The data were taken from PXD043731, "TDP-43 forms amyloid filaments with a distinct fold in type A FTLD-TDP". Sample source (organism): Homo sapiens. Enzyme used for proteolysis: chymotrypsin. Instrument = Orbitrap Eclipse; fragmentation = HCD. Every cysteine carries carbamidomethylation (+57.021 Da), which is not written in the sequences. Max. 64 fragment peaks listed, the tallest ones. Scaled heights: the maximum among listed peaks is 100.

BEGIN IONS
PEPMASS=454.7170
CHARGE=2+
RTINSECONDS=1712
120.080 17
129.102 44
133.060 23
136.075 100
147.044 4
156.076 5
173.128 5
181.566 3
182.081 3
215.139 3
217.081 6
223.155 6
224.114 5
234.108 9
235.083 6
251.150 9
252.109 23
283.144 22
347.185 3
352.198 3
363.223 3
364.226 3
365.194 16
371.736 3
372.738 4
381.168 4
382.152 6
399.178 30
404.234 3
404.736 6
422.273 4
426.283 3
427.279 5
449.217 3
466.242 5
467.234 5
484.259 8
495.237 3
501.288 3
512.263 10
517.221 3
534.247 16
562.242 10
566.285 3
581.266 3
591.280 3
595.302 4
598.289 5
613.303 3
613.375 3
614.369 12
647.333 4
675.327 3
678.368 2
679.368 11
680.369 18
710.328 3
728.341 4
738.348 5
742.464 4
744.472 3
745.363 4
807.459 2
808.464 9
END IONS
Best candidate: YFNHITN (99%)
Theoretical neutral mass: 907.4188 Da | Bond coverage: 6 of 6 | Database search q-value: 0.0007 | Peptide ends: one end was not made by the enzyme | Order taken from the database: none
Ions assigned:
133.060 y1 +N
234.108 y2 +T
484.259 y4 +HI
598.289 y5 +N
745.363 y6 +F
562.242 b4
675.327 b5 +I
217.081 y2-NH3
466.242 y4-H2O
581.266 y5-NH3
728.341 y6-NH3
283.144 a2
534.247 a4
647.333 a5
352.198 internal-HIT
365.194 internal-NHI
399.178 internal-FNH
512.263 internal-FNHI
120.080 F immonium
136.075 Y immonium